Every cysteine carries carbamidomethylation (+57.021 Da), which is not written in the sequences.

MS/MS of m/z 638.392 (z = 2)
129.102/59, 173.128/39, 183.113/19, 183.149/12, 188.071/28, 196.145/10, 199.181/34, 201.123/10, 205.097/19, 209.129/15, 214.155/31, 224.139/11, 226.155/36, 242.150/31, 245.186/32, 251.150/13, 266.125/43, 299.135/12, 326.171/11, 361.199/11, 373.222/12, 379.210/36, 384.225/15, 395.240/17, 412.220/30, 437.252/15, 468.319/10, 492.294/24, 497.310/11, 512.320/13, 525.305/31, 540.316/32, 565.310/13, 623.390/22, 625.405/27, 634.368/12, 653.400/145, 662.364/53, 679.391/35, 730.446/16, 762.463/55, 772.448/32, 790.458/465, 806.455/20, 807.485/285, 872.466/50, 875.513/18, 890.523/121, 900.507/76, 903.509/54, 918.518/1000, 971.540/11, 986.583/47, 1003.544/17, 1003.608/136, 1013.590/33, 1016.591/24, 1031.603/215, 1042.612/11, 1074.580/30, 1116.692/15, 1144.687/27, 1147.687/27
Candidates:
1. KPGSGIIHQIIL 99%
Modified residues: none; Chemical formula: C59H102N16O15; Theoretical neutral mass: 1274.7711 Da; Bond coverage: 9 of 11; Protein match: Probable aconitate hydratase, mitochondrial (aco-2, P34455); Position in protein: 164-175; Species: Caenorhabditis elegans; Order not shown by the fragments: S4-I6
Marked peaks:
ion	m/z
b9	918.518
b8	790.458
b10	1031.603
b7	653.400
a10	1003.608
a9	890.523
b9-H2O	900.507
a8	762.463
int(HQ)	266.125
b2	226.155
int(IHQ)	379.210
b10-H2O	1013.590
y2	245.186
b6	540.316
b8-H2O	772.448
int(QI)	242.150
int(PGSGII)	525.305
int(QI-CO)	214.155
int(PGSGI)	412.220
b11	1144.687
y11	1147.687
a7	625.405
int(IIHQ)	492.294
y5	623.390
b2-NH3	209.129
a11	1116.692
a6	512.320
int(IH)	251.150
int(PGSG)	299.135
y9(2+)	497.310
y4-H2O	468.319

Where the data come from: The sample comes from Caenorhabditis elegans. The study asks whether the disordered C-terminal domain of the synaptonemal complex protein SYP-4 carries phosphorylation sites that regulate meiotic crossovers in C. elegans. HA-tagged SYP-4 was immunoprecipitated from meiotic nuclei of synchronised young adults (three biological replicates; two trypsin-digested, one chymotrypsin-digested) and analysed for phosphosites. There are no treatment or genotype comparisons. Conditions of this sample: strain: syp-4::ha(ie29); gfp::cosa-1(meIs8); genotype: HA-tagged SYP-4, GFP-tagged COSA-1; material: meiotic nuclei from germline; time: young adult (48 hours after L1); medium: peptone-enriched nematode growth medium with E. coli OP50; treatment: bait: anti-HA antibody (SYP-4::HA); extract: anti-HA immunoprecipitation, in-gel digestion. Enzyme used for proteolysis: chymotrypsin.